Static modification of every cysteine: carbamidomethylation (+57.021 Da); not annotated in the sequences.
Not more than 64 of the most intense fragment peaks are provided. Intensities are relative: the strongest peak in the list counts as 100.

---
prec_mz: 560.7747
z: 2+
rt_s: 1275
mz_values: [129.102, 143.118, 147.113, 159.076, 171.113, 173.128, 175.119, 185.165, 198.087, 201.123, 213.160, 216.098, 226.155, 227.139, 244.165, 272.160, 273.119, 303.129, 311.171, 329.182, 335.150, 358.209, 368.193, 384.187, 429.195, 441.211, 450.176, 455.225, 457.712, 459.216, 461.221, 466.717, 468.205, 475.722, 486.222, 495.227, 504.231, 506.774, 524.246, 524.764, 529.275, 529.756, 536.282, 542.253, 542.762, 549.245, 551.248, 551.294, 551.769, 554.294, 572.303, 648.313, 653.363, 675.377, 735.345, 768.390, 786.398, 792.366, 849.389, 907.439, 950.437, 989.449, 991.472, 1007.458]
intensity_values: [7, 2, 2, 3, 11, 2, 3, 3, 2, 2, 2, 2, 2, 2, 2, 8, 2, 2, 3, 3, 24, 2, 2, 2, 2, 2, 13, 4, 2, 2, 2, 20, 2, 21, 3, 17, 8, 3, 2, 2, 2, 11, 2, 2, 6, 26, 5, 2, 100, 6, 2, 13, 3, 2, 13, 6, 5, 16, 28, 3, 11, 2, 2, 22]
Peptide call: IGTGGSVVDCR (firm, 99%)
PTMs: only the fixed ones; Formula: C44H77N15O17S; Share of listed intensity explained: 83%; Order not shown by the fragments: none
Identified fragments: 175.119 y1, 335.150 y2, 450.176 y3, 549.245 y4, 648.313 y5, 735.345 y6, 792.366 y7, 849.389 y8, 950.437 y9, 475.722 y9^2, 1007.458 y10, 504.231 y10^2, 171.113 b2, 272.160 b3, 329.182 b4, 572.303 b7, 786.398 b9, 466.717 y9-18^2, 989.449 y10-18, 495.227 y10-18^2, 311.171 b4-18, 368.193 b5-18, 455.225 b6-18, 554.294 b7-18, 653.363 b8-18, 768.390 b9-18, 143.118 a2, 244.165 a3, 551.769 parent-18^2, 159.076 internal GT, 198.087 internal GTG-18, 216.098 internal GTG, 273.119 internal GTGG, 303.129 internal TGGS

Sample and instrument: Experimental condition: run type: standard. Fragmentation = HCD. No biological sample was used; the peptides were synthesised.